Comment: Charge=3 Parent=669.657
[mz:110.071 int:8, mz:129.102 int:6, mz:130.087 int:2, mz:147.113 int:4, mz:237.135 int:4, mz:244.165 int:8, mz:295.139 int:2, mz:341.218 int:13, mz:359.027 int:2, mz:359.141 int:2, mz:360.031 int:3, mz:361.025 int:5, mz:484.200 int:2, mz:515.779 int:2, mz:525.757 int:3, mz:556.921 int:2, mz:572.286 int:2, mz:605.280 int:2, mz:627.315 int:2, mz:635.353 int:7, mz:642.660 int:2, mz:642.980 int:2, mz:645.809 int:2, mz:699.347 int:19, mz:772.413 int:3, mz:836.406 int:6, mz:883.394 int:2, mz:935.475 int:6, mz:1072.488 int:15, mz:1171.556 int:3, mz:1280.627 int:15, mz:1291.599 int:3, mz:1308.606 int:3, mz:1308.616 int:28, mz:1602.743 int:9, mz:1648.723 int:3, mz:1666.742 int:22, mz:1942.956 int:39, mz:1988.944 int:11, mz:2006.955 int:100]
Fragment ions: 147.113 y1 | 244.165 y2 | 341.218 y3 | 699.347 y6 | 836.406 y7 | 935.475 y8 | 525.757 y9²⁺ | 1072.488 b9 | 1171.556 b10 | 1308.616 b11 | 1666.742 b14 | 129.102 y1-H2O | 130.087 y1-NH3 | 635.353 y6-CH4SO | 772.413 y7-CH4SO | 1291.599 b11-NH3 | 645.809 b11-H2O²⁺ | 1602.743 b14-CH4SO | 1648.723 b14-H2O | 1280.627 a11 | 2006.955 precursor | 359.141 internal PM[+15.9949]N | 110.071 immonium H
Putative IDs:
#1 EERVAKEDDVHPM[+15.9949]NPPK | 0.90
PTMs: oxidation on M13
Molecular formula: C84H135N25O30S
Calculated monoisotopic mass: 2005.9527 Da
Cleavages seen: 7 of 16
Order not shown by the fragments: E1-D8, P12-N14

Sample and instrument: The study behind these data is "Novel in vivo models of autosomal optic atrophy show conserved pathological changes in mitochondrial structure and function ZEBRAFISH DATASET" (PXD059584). The sample was obtained from Danio rerio. Recorded for this sample: material: larval heads. Enzyme: trypsin. Data were collected on Q Exactive. Charge deconvolution was applied to those fragments whose charge was readable.